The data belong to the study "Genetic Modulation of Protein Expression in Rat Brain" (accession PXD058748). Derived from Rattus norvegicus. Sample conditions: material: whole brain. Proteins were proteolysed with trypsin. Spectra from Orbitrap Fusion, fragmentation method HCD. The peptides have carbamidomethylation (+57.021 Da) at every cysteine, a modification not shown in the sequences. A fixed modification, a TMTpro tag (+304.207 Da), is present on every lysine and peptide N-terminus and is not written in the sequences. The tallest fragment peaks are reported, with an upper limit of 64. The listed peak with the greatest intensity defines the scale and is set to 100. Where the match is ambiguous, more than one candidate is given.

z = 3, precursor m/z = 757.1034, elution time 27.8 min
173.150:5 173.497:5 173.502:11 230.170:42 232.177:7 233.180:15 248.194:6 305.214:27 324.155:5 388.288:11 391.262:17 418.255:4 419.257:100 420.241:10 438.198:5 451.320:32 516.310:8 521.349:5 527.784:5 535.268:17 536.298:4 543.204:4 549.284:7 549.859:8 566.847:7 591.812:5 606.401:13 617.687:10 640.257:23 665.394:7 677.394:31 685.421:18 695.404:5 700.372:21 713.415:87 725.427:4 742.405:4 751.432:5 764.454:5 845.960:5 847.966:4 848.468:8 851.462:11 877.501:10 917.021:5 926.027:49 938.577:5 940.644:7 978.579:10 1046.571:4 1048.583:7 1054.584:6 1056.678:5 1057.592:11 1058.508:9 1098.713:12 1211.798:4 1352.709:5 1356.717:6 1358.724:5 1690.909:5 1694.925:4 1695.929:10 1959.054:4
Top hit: NPPENSDIGTGKK
Reliability: 99%
Mods: only the fixed ones
Chemical formula: C80[13C]21H168N20[15N]6O31
Calculated monoisotopic mass: 2268.2895 Da
Mass error: -0.5 ppm
Bond coverage: 8 of 12
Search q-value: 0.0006
Stretches of unproven order: P3-E4, N5-D7, G11-K12
Fragment annotation: whole tag = 305.214 | internal PPE = 324.155 | a1 = 391.262 | b1 = 419.257 | internal PPEN = 438.198 | y1 = 451.320 | b2 = 516.310 | y4++ = 521.349 | internal PENSD = 543.204 | y5++ = 549.859 | y6++ = 606.401 | y12+++ = 617.687 | internal PPENSD = 640.257 | b4 = 742.405 | precursor-NH3+++ = 751.432 | y9++ = 764.454 | y11++ = 877.501 | y12-H2O++ = 917.021 | y12++ = 926.027 | y3 = 940.644 | b7 = 1058.508 | y5 = 1098.713 | y6 = 1211.798